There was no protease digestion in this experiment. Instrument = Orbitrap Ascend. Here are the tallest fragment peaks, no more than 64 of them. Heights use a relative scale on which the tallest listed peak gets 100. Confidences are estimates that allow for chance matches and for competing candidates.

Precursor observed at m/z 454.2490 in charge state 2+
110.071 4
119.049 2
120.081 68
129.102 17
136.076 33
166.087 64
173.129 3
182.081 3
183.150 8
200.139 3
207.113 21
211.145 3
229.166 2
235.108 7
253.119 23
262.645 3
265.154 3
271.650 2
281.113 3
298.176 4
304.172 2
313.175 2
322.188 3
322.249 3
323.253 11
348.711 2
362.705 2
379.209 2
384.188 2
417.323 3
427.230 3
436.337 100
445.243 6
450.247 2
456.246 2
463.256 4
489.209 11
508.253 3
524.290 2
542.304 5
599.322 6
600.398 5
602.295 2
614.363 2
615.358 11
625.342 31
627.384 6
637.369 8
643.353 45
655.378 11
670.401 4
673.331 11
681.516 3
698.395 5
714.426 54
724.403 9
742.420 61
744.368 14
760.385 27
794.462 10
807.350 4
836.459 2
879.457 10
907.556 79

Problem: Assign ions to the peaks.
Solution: 166.09 y1 +F, 253.12 y2 +S, 463.26 y4 +PL, 836.46 y8, 200.14 b2 +AK, 445.24 b5 +SGT, 271.65 b6²⁺ +P, 655.38 b7 +L, 742.42 b8 +S, 235.11 y2-H2O, 427.23 b5-H2O, 524.29 b6-H2O, 262.65 b6-H2O²⁺, 637.37 b7-H2O, 724.40 b8-H2O, 362.71 b8-H2O²⁺, 627.38 a7, 298.18 int(PLS), 120.08 imm F

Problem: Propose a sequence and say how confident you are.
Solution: AKSGTPLSF
Conf.: 99%

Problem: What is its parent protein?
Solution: Protein NYNRIN (NYNRIN, Q9P2P1), residues 1885 to 1893.

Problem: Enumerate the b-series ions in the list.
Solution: b2, b5, b6, b7 and b8.

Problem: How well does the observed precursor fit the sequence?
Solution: +2.6 ppm, based on a calculated m/z of 454.2478.

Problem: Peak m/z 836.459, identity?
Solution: m/z 836.459 is labelled y8, which refers to the last 8 residues (KSGTPLSF), charge 1+.